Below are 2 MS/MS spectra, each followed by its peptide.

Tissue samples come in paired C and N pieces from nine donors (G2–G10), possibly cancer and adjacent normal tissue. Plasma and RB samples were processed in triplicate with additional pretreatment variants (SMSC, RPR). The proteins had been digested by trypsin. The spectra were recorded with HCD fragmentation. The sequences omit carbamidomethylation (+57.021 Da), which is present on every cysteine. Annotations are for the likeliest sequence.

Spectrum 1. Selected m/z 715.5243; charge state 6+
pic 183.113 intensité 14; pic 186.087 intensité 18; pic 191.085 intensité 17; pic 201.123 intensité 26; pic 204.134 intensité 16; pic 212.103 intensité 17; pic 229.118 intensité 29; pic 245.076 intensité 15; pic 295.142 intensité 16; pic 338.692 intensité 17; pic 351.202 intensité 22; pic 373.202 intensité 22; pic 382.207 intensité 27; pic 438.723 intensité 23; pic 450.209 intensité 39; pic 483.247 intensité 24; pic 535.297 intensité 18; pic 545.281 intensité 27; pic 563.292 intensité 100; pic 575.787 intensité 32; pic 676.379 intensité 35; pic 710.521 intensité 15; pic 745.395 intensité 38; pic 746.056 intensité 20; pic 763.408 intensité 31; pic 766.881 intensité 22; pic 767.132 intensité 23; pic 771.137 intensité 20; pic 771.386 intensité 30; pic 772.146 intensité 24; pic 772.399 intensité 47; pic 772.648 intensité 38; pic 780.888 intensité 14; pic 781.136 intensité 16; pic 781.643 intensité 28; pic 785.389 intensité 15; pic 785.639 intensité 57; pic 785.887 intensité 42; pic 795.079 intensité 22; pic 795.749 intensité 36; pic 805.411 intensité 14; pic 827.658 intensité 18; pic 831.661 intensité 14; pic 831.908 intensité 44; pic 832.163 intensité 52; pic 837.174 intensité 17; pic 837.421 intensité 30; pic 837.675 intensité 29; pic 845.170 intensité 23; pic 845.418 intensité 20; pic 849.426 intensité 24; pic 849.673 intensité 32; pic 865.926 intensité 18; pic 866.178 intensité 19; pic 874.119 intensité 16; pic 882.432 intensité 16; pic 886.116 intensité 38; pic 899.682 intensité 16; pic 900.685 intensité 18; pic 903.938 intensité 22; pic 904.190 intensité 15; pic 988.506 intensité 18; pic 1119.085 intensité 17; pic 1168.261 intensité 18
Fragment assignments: 204.134 y2, 351.202 y3, 988.506 y17++, 746.056 y19+++, 795.079 y20+++, 450.209 b5, 563.292 b6, 676.379 b7, 338.692 b7++, 763.408 b8, 382.207 b8++, 483.247 b10++, 575.787 b12++, 545.281 b6-H2O, 745.395 b8-H2O, 373.202 b8-H2O++, 438.723 b9-H2O++, 535.297 a6, 212.103 internal-GPG
Best candidate: HTGPGILSMANAGPNTNGSQFFICTAKTEWLDGKHVVFGK
P(correct): 0.90
Other contenders: none close

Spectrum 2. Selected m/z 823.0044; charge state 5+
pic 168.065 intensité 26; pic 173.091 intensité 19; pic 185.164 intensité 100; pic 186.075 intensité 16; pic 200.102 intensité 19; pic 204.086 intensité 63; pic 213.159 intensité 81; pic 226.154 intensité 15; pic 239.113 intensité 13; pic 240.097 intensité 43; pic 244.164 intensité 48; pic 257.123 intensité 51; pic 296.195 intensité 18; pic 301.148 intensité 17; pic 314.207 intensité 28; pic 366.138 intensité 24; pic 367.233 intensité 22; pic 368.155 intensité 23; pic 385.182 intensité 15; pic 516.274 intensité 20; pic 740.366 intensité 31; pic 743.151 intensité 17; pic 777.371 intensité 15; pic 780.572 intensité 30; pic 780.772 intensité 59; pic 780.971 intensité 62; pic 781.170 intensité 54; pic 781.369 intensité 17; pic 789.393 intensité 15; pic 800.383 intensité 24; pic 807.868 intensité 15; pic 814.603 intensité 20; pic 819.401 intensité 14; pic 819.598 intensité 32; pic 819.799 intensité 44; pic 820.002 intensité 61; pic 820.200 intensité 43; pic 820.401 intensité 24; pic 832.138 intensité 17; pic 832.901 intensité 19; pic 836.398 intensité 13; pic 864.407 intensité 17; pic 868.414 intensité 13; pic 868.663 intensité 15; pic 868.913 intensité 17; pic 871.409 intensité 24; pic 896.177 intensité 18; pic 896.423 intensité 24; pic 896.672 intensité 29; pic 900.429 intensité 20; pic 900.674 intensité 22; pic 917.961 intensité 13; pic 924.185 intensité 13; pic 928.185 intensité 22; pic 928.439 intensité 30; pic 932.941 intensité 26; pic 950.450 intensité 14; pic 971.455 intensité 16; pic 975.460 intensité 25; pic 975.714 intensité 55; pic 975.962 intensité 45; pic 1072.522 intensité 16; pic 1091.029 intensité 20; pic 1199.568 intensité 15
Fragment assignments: 244.164 y2, 516.274 y5, 740.366 y7, 871.409 y8, 1199.568 y11, 789.393 y14++, 832.901 y15++, 917.961 y17++, 1091.029 y21++, 780.572 y35^5, 800.383 y36^5, 213.159 b2, 314.207 b3, 226.154 y2-H2O, 296.195 b3-H2O, 367.233 b4-H2O, 185.164 a2, 819.401 prec-H2O^5, 819.598 prec-NH3^5, 301.148 internal-TAQ, 385.182 internal-QQQ, 780.772 y35^5 isotope, 780.971 y35^5 2nd isotope, 781.170 y35^5 3rd isotope, 819.799 prec-NH3^5 isotope, 820.002 prec-NH3^5 2nd isotope, 820.200 prec-NH3^5 3rd isotope
Best candidate: LVTAQQQQQQQQHQQQGSMAGLSHLQQSLMSHSGQPK
P(correct): 0.90
Other contenders: none close